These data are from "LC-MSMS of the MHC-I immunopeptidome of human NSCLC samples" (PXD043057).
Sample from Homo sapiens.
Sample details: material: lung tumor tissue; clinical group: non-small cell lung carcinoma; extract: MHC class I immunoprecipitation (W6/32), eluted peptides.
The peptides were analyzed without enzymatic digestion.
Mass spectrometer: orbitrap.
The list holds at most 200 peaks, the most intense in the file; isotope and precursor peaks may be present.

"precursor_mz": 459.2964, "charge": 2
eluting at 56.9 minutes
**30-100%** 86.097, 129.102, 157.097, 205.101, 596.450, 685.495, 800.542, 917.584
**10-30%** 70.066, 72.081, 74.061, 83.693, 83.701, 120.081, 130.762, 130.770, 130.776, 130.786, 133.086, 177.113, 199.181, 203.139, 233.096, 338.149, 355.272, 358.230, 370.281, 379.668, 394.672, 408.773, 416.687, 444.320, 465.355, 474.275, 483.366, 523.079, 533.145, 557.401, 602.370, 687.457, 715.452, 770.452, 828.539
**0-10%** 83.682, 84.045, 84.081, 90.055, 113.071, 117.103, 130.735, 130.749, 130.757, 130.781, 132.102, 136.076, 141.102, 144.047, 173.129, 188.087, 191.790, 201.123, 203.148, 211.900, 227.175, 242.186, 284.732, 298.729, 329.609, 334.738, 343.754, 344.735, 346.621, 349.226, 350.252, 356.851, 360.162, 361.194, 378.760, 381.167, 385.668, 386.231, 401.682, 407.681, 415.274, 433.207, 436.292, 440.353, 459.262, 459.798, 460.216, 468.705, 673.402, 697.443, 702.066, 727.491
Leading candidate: TMKIKIIA
Match confidence: 0.99
Mods: none; Molecular formula: C42H80N10O10S; Mass error: +0.3 ppm; Explained intensity: 48%; Bonds covered: 7 of 7; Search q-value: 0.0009; Observed mass: 916.578 Da; Stretches of unproven order: none
Assignments: [(74.061, "a1"), (84.081, "imm(K-NH3)"), (86.097, "imm(L/I)"), (90.055, "y1"), (203.139, "y2"), (205.101, "a2"), (233.096, "b2"), (334.738, "y6-NH3²⁺"), (349.226, "b6-H2O²⁺"), (355.272, "internal IKI"), (358.230, "b6²⁺"), (361.194, "b3"), (370.281, "internal KIK"), (408.773, "y7²⁺"), (444.320, "y4"), (474.275, "b4"), (483.366, "internal KIKI"), (557.401, "y5"), (602.370, "b5"), (685.495, "y6"), (687.457, "a6"), (697.443, "b6-H2O"), (715.452, "b6"), (800.542, "a7"), (828.539, "b7"), (917.584, "precursor")]